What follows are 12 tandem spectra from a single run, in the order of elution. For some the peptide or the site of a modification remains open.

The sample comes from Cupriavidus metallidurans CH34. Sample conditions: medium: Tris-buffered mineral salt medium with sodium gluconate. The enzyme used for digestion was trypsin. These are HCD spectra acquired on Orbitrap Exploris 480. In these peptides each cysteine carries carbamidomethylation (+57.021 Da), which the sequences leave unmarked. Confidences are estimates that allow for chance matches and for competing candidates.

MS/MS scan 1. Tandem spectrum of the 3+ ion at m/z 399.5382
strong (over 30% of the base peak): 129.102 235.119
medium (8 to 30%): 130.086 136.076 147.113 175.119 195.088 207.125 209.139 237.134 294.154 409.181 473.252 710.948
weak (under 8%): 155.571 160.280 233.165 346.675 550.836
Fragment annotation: none
Rank 1: unknown

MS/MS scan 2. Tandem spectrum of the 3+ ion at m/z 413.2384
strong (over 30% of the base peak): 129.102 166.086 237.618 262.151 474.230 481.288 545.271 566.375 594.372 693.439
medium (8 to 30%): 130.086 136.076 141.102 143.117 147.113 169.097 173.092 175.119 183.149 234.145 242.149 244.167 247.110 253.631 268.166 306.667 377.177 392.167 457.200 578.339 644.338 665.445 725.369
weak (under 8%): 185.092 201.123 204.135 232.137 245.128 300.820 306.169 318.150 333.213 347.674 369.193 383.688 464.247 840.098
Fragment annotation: none
Rank 1: no peptide assigned

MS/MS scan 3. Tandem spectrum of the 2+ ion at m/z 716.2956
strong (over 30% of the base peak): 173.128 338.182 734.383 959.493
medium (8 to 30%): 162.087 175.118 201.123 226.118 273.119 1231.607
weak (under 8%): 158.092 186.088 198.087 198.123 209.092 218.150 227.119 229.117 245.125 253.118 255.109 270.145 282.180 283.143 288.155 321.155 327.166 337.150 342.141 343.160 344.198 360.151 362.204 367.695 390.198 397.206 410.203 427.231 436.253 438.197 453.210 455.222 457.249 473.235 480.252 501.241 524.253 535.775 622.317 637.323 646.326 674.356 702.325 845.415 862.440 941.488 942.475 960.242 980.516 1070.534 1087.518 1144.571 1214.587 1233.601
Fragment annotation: none
Rank 1: not identified

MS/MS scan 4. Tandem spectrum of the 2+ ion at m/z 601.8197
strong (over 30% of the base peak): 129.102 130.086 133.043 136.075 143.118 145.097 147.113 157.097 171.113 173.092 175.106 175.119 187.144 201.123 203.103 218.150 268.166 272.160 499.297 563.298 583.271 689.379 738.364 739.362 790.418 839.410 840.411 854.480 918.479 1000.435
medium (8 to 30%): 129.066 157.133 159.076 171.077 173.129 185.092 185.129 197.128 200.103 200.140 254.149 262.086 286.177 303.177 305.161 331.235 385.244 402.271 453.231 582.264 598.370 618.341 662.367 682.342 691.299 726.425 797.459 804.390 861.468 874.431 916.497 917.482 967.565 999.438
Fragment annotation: 175.119 (y1 +R); 618.341 (y6); 689.379 (y7 +A); 129.066 (b2 +AG); 200.103 (b3 +A); 840.411 (b11-H2O)
Rank 1: AGASGGIAAMAVAR, 90%
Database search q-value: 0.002
Apparently also in the isolation window: TTCTGVEMFR, 2+, precursor 601.27. Ions: 203.103 (b2); 453.231 (y3); 738.364 (y6); 839.410 (y7); 999.438 (y8)

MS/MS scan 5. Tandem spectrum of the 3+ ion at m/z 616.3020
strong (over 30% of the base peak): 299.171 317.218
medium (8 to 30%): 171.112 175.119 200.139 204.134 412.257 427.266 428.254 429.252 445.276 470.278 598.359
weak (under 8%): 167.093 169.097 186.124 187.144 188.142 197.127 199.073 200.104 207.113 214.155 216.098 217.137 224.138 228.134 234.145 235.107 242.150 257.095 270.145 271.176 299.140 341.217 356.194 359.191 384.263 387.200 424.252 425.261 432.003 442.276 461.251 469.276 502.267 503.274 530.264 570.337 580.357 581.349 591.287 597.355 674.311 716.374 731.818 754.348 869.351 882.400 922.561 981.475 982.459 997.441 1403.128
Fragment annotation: none
Rank 1: no reliable match

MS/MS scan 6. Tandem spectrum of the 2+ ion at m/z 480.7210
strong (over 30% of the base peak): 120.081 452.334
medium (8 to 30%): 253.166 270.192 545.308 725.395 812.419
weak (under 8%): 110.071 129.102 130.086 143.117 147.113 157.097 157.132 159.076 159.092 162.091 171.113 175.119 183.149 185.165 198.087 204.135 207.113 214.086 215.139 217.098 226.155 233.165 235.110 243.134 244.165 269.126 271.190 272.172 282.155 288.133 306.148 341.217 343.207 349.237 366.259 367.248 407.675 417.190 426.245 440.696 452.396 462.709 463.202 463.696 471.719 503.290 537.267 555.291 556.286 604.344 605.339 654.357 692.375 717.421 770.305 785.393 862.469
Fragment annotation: none
Rank 1: no confident match

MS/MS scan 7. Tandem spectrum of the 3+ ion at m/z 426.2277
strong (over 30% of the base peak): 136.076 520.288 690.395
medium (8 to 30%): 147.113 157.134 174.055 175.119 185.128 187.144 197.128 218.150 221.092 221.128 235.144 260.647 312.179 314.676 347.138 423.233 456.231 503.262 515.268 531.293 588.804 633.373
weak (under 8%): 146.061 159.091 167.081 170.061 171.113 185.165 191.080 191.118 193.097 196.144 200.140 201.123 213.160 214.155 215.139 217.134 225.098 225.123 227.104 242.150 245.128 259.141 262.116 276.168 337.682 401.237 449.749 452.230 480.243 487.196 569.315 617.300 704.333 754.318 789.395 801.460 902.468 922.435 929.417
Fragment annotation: 147.113 (y1 +K); 218.150 (y2 +A); 480.243 (y4 +FD); 617.300 (y5 +H); 704.333 (y6 +S); 922.435 (y8 +AF); 242.150 (b2 +IQ); 200.140 (y2-H2O); 201.123 (y2-NH3); 225.123 (b2-NH3); 214.155 (a2)
Rank 1: IQLAFSHFDAK, 90%
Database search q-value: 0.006

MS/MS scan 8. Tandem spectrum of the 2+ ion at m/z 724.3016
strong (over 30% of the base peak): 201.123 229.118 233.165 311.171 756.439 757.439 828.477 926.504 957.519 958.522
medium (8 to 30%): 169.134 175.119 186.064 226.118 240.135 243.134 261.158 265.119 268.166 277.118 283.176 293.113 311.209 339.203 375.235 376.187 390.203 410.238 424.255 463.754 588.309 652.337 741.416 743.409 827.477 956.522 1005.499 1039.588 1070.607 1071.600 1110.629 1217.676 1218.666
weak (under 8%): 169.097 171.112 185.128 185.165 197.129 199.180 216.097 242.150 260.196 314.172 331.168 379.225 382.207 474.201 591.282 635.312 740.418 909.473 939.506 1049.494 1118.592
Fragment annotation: none
Rank 1: unknown
Several fragments fit a peptide of similar m/z: VEFLEAPQGVTVR, 2+, precursor 722.89. Ions: 175.119 (y1); 229.118 (b2); 375.235 (y3); 376.187 (b3); 756.439 (y7); 827.477 (y8); 956.522 (y9)

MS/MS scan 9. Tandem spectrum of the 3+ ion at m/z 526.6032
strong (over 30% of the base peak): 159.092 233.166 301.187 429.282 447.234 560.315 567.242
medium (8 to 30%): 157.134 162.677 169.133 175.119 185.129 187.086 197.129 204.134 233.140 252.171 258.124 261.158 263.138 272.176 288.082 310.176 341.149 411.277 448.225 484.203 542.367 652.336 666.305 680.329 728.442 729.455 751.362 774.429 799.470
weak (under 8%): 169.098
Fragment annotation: none
Rank 1: none found

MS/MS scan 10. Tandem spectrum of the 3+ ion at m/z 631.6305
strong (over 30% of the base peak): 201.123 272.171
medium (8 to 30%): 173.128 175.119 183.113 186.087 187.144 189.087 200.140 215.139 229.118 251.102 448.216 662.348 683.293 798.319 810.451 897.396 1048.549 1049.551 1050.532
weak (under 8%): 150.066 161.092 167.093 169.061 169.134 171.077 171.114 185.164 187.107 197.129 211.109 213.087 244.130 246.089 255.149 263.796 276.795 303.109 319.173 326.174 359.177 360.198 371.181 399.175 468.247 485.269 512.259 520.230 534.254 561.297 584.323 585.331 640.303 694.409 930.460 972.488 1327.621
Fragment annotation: 175.119 (y1 +R); 360.198 (y3 +QG); 520.230 (y4 +C); 683.293 (y5 +Y); 798.319 (y6 +D); 897.396 (y7 +V); 244.130 (b3 +AAT)
Rank 1: AATPDLAQDIVDYCQGR, 90%
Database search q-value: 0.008

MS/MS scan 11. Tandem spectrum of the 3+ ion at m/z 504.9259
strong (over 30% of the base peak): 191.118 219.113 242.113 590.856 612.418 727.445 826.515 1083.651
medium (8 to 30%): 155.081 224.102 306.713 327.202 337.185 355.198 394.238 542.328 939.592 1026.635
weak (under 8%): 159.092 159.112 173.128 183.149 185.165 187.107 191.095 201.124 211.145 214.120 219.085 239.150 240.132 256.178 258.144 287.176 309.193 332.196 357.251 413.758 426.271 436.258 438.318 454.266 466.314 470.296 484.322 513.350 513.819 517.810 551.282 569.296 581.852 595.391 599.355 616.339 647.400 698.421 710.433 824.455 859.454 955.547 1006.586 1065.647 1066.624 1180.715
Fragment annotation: none
Rank 1: none found
Several fragments fit a peptide of similar m/z: AFLPGSLVDVRPIK, 3+, precursor 504.64. Ions: 219.113 (b2); 332.196 (b3); 357.251 (y3); 513.350 (y4); 612.418 (y5); 727.445 (y6); 826.515 (y7); 939.592 (y8); 1026.635 (y9); 1083.651 (y10)

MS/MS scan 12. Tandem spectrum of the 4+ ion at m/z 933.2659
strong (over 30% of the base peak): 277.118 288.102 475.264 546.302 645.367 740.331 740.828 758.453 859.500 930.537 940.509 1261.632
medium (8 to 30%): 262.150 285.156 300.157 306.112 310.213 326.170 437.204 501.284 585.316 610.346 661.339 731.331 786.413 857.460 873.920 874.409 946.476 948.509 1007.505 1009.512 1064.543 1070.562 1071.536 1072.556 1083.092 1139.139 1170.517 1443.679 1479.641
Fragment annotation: 940.509 (y16++); 1139.139 (y20++); 786.413 (b7); 1070.562 (b10 +VAN); 585.316 (b11++ +V)
Rank 1: DFKPIANVANVANVIAVNPNFPAKDYKEFLAVLK, 60%